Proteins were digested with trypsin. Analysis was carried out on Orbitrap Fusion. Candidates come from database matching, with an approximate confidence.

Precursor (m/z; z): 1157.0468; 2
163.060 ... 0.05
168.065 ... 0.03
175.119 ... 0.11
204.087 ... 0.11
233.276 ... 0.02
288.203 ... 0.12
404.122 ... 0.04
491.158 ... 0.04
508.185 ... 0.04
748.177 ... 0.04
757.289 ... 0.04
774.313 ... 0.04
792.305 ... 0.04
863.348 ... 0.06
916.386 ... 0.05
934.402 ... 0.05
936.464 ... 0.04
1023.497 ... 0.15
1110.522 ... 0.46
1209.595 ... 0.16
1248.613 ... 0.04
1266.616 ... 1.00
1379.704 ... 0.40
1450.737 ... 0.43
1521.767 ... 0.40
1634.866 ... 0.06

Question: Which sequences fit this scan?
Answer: STSC(cam)DQLAAIGVSSTTSTEEIR
Confidence: 99%
Not ruled out: none in contention

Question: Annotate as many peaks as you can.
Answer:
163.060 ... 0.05 [unassigned]
168.065 ... 0.03 [unassigned]
175.119 ... 0.11 [y_1]
204.087 ... 0.11 [unassigned]
233.276 ... 0.02 [unassigned]
288.203 ... 0.12 [y_2]
404.122 ... 0.04 [int. C(cam)DQ]
491.158 ... 0.04 [int. SC(cam)DQ]
508.185 ... 0.04 [unassigned]
748.177 ... 0.04 [unassigned]
757.289 ... 0.04 [unassigned]
774.313 ... 0.04 [b_7-H2O]
792.305 ... 0.04 [b_7]
863.348 ... 0.06 [b_8]
916.386 ... 0.05 [b_9-H2O]
934.402 ... 0.05 [b_9]
936.464 ... 0.04 [y_8]
1023.497 ... 0.15 [y_9]
1110.522 ... 0.46 [y_10]
1209.595 ... 0.16 [y_11]
1248.613 ... 0.04 [y_12-H2O]
1266.616 ... 1.00 [y_12]
1379.704 ... 0.40 [y_13]
1450.737 ... 0.43 [y_14]
1521.767 ... 0.40 [y_15]
1634.866 ... 0.06 [y_16]